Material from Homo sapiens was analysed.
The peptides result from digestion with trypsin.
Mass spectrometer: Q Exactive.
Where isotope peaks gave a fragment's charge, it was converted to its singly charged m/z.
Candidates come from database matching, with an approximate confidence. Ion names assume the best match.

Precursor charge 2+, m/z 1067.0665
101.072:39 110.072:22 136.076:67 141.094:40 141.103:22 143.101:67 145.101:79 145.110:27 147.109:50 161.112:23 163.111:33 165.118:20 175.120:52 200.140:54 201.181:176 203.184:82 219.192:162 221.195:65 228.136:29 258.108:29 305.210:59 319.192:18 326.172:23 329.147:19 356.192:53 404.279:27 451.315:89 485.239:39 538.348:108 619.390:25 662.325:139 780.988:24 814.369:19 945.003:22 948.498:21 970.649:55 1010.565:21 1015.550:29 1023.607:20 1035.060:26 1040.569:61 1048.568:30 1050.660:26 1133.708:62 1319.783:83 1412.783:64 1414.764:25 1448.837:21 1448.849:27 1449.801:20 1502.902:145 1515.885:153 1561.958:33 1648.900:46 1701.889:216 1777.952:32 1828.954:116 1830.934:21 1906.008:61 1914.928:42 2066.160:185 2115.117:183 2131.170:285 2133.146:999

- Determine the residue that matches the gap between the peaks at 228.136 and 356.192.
  The two peaks differ by 128.056; this matches glutamine (Q), residue mass 128.059.

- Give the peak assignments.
  451.32: y1+, 538.35: y2+, 970.65: y3+, 1133.71: y4+, 1319.78: y5+, 1448.84: y6+, 1648.90: y8+, 1777.95: y9+, 1906.01: y10+, 228.14: b2+, 356.19: b3+, 485.24: b4+, 814.37: b7+, 945.00: y10-NH3++, 200.14: a2+, 2133.15: precursor+, 101.07: imm Q, 136.08: imm Y, 305.21: cleaved tag

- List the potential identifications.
  NLQEAEEWYK[iTRAQ8plex]SK[iTRAQ8plex] (0.99)

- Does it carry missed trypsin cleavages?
  Yes; the enzyme missed 1, after K10.

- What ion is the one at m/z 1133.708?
  m/z 1133.708 is labelled y4+, which refers to the last 4 residues (YKSK), charge 1+.

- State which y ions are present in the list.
  y1, y2, y3, y4, y5, y6, y8, y9 and y10.